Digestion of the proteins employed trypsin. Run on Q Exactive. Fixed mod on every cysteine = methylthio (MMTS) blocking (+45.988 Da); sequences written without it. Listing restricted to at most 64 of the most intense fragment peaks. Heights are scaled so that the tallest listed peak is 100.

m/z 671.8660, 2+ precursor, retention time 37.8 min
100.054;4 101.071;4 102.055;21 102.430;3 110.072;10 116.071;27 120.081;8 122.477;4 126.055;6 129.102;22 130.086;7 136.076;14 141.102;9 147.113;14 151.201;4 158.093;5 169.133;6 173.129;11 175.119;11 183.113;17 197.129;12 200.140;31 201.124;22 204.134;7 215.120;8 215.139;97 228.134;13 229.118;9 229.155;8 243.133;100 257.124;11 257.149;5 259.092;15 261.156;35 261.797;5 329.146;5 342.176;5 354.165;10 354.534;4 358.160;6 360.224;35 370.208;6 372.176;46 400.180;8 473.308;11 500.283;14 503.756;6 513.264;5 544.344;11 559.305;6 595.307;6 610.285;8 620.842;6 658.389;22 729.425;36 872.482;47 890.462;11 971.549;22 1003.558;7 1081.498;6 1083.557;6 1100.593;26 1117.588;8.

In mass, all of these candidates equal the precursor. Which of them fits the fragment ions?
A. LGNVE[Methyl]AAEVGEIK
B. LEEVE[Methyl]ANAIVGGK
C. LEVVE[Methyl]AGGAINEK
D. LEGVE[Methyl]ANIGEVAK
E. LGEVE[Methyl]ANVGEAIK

LEEVE[Methyl]ANAIVGGK, listed as B.

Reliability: 0.90
What each peak is:
imm. E: 102.055
y1-H2O: 129.102
y1-NH3: 130.086
y1: 147.113
internal-EV-CO: 201.124
y2: 204.134
a2: 215.139
internal-EV: 229.118
b2: 243.133
internal-ANA: 257.124
internal-EE: 259.092
y3: 261.156
internal-E[Methyl]AN: 329.146
b3-H2O: 354.165
internal-EEV: 358.160
y4: 360.224
internal-ANAI: 370.208
b3: 372.176
internal-E[Methyl]ANA: 400.180
y5: 473.308
y6: 544.344
y7: 658.389
y8: 729.425
y9: 872.482
y10: 971.549
y11-NH3: 1083.557
y11: 1100.593